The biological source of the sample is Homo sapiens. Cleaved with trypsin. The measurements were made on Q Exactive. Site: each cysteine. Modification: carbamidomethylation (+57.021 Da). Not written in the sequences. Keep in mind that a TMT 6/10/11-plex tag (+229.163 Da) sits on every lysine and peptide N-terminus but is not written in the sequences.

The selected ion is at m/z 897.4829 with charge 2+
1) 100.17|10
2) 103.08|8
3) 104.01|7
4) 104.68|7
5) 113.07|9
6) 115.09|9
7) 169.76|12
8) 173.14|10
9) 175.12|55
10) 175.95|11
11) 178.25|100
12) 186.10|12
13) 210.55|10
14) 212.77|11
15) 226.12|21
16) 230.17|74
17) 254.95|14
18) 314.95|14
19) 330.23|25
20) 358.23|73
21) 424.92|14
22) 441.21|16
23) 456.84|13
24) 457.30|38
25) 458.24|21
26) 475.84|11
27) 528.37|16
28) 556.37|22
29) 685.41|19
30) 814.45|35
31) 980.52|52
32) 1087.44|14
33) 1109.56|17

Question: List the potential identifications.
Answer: QVVEEPSPQLPADR
Probability correct: 0.99

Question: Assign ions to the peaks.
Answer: 175.12 = y1, 226.12 = internal PQ, 230.17 = whole tag, 330.23 = a1, 358.23 = b1, 441.21 = y4-NH3, 457.30 = b2, 458.24 = y4, 528.37 = a3, 556.37 = b3, 685.41 = b4, 814.45 = b5, 980.52 = y9, 1109.56 = y10

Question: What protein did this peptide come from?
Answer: Dual specificity mitogen-activated protein kinase kinase 3 (MAP2K3, P46734), residues 280 to 293.

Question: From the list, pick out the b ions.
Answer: b1, b2, b3, b4 and b5.

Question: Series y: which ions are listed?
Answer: y1, y4, y9 and y10.